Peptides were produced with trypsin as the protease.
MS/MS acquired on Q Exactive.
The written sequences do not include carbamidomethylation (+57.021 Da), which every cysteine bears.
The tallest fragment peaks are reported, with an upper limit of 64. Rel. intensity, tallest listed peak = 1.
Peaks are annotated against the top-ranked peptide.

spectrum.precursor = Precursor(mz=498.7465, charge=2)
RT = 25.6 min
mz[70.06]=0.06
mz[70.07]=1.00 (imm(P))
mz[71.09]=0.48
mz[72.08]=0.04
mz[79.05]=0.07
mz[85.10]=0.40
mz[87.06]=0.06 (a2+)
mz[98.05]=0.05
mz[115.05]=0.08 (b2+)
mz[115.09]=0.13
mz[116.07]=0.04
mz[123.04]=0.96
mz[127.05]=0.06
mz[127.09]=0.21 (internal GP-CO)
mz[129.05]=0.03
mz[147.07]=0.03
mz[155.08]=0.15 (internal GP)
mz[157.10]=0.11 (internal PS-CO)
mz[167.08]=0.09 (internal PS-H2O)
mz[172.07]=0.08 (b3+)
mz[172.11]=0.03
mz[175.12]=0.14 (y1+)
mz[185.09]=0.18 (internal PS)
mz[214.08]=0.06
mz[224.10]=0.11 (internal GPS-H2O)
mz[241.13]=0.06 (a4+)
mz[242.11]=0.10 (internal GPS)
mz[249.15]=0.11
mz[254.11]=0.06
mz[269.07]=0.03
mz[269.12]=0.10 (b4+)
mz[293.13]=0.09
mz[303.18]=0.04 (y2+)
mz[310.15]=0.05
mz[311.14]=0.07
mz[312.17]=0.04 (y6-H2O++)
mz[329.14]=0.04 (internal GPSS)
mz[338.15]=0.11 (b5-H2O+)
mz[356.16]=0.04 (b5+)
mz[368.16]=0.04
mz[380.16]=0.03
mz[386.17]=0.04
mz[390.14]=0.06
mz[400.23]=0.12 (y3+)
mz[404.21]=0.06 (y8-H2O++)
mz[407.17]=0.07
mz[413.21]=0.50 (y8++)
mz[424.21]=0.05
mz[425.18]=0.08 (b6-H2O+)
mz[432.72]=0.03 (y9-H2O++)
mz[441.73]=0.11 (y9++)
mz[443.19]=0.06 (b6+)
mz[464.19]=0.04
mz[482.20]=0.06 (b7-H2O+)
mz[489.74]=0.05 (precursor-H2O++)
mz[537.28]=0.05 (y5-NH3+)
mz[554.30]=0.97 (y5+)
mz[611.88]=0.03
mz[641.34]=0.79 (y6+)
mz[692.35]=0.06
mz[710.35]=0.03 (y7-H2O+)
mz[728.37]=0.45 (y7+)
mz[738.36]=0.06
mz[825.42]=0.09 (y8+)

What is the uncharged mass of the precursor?
From (m/z − 1.00728) × 2 we get 995.478 Da.

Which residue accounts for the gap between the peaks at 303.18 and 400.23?
Subtraction gives 97.05, which matches the residue mass of proline (P) (97.05).

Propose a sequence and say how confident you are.
GGGPSSGPPQR
Chance of being right: 99%